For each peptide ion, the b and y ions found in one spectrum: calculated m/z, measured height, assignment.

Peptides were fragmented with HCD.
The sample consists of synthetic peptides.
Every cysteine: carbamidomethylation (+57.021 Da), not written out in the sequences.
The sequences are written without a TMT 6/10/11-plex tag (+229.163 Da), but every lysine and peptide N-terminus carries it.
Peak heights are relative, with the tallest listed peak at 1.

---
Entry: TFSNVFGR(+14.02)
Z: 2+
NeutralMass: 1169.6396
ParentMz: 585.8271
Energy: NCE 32
mz_values: [189.13, 246.16, 331.22, 393.22, 478.29, 492.29, 565.32, 606.34, 679.36, 693.37, 778.43, 840.44, 925.50, 982.52]
intensity_values: [1.00, 0.07, 0.39, 0.29, 0.12, 0.07, 0.09, 0.11, 0.58, 0.23, 0.83, 0.41, 0.34, 0.58]
annotation: ["y1", "y2", "b1", "y3", "b2", "y4", "b3", "y5", "b4", "y6", "b5", "y7", "b6", "b7"]

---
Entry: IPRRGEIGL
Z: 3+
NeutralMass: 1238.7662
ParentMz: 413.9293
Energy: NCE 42
mz_values: [132.10, 189.12, 298.71, 343.25, 405.27, 449.27, 469.79, 554.84, 596.41]
intensity_values: [0.77, 0.35, 0.09, 1.00, 0.14, 0.21, 0.40, 0.02, 0.07]
annotation: ["y1", "y2", "b3^2", "b1", "b5^2", "y8^2", "b6^2", "b8^2", "b3"]

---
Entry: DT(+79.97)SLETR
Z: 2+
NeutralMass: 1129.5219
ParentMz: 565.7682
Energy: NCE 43
mz_values: [175.12, 276.17, 345.20, 405.21, 518.29, 605.33, 613.24, 726.33, 855.37]
intensity_values: [0.50, 1.00, 0.27, 0.05, 0.04, 0.20, 0.02, 0.02, 0.01]
annotation: ["y1", "y2", "b1", "y3", "y4", "y5", "b3", "b4", "b5"]

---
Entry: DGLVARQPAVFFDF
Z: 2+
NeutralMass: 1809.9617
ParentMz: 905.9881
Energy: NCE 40
mz_values: [166.09, 281.11, 345.20, 402.22, 428.18, 485.29, 515.30, 533.81, 569.33, 614.37, 618.87, 685.41, 692.40, 765.94, 823.45, 841.51, 1137.66, 1236.73, 1296.67, 1466.78]
intensity_values: [0.24, 0.35, 0.77, 0.47, 0.06, 0.27, 0.98, 0.20, 0.69, 1.00, 0.55, 0.58, 0.27, 0.10, 0.21, 0.26, 0.08, 0.07, 0.06, 0.20]
annotation: ["y1", "y2", "b1", "b2", "y3", "b7^2", "b3", "b8^2", "b9^2", "b4", "b10^2", "b5", "b11^2", "b12^2", "b13^2", "b6", "b9", "b10", "y11", "y13"]

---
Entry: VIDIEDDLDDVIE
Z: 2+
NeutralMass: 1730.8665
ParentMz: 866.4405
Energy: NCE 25
mz_values: [148.06, 261.14, 442.32, 557.35, 670.43, 799.48, 914.50, 1029.53, 1142.61, 1257.64, 1372.67, 1471.74]
intensity_values: [0.13, 1.00, 0.17, 0.09, 0.37, 0.53, 0.30, 0.97, 0.13, 0.13, 0.47, 0.39]
annotation: ["y1", "y2", "b2", "b3", "b4", "b5", "b6", "b7", "b8", "b9", "b10", "b11"]

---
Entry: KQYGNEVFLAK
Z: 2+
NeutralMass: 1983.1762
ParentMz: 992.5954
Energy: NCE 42
mz_values: [376.28, 447.31, 525.31, 560.40, 587.43, 589.83, 639.37, 707.47, 712.90, 715.49, 806.53, 878.55, 935.57, 1049.61, 1106.64, 1178.66, 1277.73, 1424.79]
intensity_values: [0.85, 0.85, 0.29, 0.37, 1.00, 0.70, 0.20, 0.38, 0.12, 0.50, 0.13, 0.23, 0.14, 0.38, 0.09, 0.58, 0.20, 0.15]
annotation: ["y1", "y2", "y7^2", "y3", "b1", "b6^2", "b7^2", "y4", "b8^2", "b2", "y5", "b3", "b4", "b5", "y8", "b6", "b7", "b8"]

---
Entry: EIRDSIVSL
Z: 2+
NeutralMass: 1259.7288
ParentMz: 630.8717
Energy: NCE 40
mz_values: [132.10, 219.13, 359.21, 372.22, 415.73, 472.27, 521.81, 565.32, 628.40, 743.42, 789.45, 830.46, 902.53, 943.54, 1042.61]
intensity_values: [0.33, 0.76, 0.43, 1.00, 0.98, 0.72, 0.43, 0.25, 0.04, 0.09, 0.19, 0.15, 0.26, 0.19, 0.04]
annotation: ["y1", "y2", "b1", "b4^2", "b5^2", "b6^2", "b7^2", "b8^2", "b3", "b4", "y7", "b5", "y8", "b6", "b7"]

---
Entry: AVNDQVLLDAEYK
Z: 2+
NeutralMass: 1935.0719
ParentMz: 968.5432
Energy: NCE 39
mz_values: [301.21, 376.28, 400.28, 514.32, 539.34, 629.35, 668.38, 739.42, 757.40, 854.45, 856.47, 967.53, 969.56, 1080.61, 1082.64, 1179.68, 1197.67, 1268.70, 1307.74, 1397.75, 1422.77, 1536.81]
intensity_values: [0.70, 0.50, 0.36, 0.20, 0.58, 1.00, 0.17, 0.69, 0.56, 0.29, 0.59, 0.27, 0.37, 0.32, 0.12, 0.11, 0.31, 0.06, 0.11, 0.07, 0.05, 0.04]
annotation: ["b1", "y1", "b2", "b3", "y2", "b4", "y3", "y4", "b5", "y5", "b6", "y6", "b7", "y7", "b8", "y8", "b9", "b10", "y9", "b11", "y10", "y11"]